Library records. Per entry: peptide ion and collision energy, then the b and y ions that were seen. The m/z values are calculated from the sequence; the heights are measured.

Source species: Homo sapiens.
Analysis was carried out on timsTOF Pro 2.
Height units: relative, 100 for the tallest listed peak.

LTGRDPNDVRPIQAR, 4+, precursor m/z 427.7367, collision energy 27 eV
370.730	30	y6^2
374.215	5	y3
420.264	87	y7^2
435.209	13	b8^2
477.778	20	y8^2
487.299	11	y4
534.799	5	y9^2
543.289	10	b5
562.794	23	b10^2
583.325	24	y10^2
584.352	100	y5
640.839	16	y11^2
968.480	5	b9

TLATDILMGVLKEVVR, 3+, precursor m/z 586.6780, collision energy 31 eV
215.139	100	b2
286.176	36	b3
373.256	75	y3
502.298	17	y4
515.807	97	y9^2
572.350	56	y10^2
615.335	17	b6
628.892	56	y11^2
630.393	72	y5
736.929	64	y13^2
742.923	17	b14^2
743.477	59	y6
772.447	41	y14^2
899.567	73	y8
1030.608	53	y9
1143.692	16	y10
1256.776	67	y11

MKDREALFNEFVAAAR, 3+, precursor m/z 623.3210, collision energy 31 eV
317.193	22	y3
366.179	38	b6^2
375.170	22	b3
382.208	72	y7^2
388.230	87	y4
422.721	34	b7^2
487.299	90	y5
496.255	27	b8^2
531.271	22	b4
553.277	100	b9^2
569.306	21	y10^2
617.798	52	b10^2
634.367	49	y6
660.313	9	b5
669.346	13	y12^2
691.332	79	b11^2
731.350	41	b6
747.397	30	y13^2
763.410	27	y7
804.910	53	y14^2
844.435	45	b7
847.422	54	b15^2
877.453	24	y8
991.503	32	b8
1105.546	9	b9
1234.589	9	b10

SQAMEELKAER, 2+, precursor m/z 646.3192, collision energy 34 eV
287.135	90	b3
503.294	35	y4
547.218	68	b5
616.378	32	y5
745.420	77	y6
1005.503	32	y8
1076.541	100	y9

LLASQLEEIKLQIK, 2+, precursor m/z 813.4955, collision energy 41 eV
227.175	69	b2
260.197	67	y2
298.213	69	b3
385.245	60	b4
388.255	38	y3
501.340	61	y4
513.303	34	b5
626.387	11	b6
629.434	28	y5
742.519	21	y6
755.430	100	b7
871.561	67	y7
884.472	21	b8
997.556	46	b9
1000.604	76	y8
1113.688	30	y9
1238.735	31	b11
1241.746	23	y10
1328.778	43	y11
1399.816	29	y12

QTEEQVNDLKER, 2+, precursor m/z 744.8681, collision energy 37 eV
304.162	43	y2
359.156	74	b3
432.257	58	y3
488.199	60	b4
545.341	13	y4
660.367	28	y5
715.326	10	b6
774.410	100	y6
829.369	12	b7
873.479	62	y7
944.396	11	b8
1001.537	56	y8
1130.580	42	y9
1259.623	36	y10

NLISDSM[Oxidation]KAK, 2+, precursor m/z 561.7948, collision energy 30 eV
228.134	74	b2
341.218	96	b3
580.312	98	y5
782.371	65	y7
895.455	100	y8
905.440	87	b8

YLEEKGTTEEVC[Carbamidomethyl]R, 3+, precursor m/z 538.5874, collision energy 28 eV
335.150	48	y2
434.218	90	y3
540.261	58	y9^2
563.261	52	y4
669.304	96	y11^2
692.303	23	y5
793.351	19	y6
951.420	100	y8
1079.515	25	y9

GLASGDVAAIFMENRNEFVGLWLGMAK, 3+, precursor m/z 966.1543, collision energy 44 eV
242.150	77	b3
329.182	72	b4
386.203	55	b5
406.212	87	y4
501.230	43	b6
519.296	70	y5
600.299	33	b7
671.336	62	b8
705.375	17	y6
742.373	17	b9
818.459	40	y7
855.457	20	b10
947.969	80	y16^2
974.549	62	y9
1021.503	100	y17^2
1078.045	88	y18^2
1113.564	42	y19^2
1121.618	40	y10
1149.082	48	y20^2
1198.616	17	y21^2
1256.130	17	y22^2
1284.641	37	y23^2
1328.156	78	y24^2
1363.675	77	y25^2
1364.703	80	y12
1520.804	17	y13